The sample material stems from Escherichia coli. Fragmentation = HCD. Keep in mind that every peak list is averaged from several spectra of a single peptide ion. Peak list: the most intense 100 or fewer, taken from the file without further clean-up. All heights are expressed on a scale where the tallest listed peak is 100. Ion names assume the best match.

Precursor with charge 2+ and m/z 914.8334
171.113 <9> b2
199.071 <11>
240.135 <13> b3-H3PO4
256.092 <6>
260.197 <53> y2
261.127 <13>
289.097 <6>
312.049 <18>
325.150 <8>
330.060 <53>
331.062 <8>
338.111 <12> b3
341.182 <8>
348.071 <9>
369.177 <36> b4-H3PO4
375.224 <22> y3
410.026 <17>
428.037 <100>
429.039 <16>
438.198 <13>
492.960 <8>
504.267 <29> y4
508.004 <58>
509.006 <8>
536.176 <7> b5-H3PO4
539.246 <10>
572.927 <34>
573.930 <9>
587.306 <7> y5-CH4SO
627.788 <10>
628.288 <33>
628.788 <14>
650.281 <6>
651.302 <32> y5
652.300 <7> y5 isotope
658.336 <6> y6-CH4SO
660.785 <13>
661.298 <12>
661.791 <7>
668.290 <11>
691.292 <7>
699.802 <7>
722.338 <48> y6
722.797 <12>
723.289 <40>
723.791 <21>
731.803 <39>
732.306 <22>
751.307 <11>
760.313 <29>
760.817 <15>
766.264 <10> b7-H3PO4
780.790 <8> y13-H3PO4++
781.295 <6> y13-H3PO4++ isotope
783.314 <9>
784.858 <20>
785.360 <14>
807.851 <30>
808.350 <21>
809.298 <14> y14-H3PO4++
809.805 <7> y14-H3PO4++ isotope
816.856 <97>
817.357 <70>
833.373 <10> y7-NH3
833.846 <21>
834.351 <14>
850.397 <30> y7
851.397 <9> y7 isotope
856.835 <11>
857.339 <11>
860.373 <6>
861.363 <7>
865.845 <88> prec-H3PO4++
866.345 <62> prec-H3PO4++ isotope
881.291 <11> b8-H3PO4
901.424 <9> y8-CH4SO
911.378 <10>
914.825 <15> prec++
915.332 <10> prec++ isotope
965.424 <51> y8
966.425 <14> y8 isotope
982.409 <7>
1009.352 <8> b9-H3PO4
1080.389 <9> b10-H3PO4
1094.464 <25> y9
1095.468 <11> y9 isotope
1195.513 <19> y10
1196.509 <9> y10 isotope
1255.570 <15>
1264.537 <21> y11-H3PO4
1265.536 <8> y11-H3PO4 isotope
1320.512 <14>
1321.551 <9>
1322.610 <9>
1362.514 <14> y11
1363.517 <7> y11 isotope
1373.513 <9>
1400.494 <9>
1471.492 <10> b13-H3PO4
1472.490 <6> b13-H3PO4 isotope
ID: IGS(ph)ES(ph)TEDQAM(ox)EDIK
Match confidence: almost certain
Mods: phosphorylation on S3, phosphorylation on S5 and oxidation on M11 | Theoretical neutral mass: 1827.6523 Da | Backbone bonds with an ion: 12 of 14 | Residues whose order the peaks leave open: I1-G2, I14-K15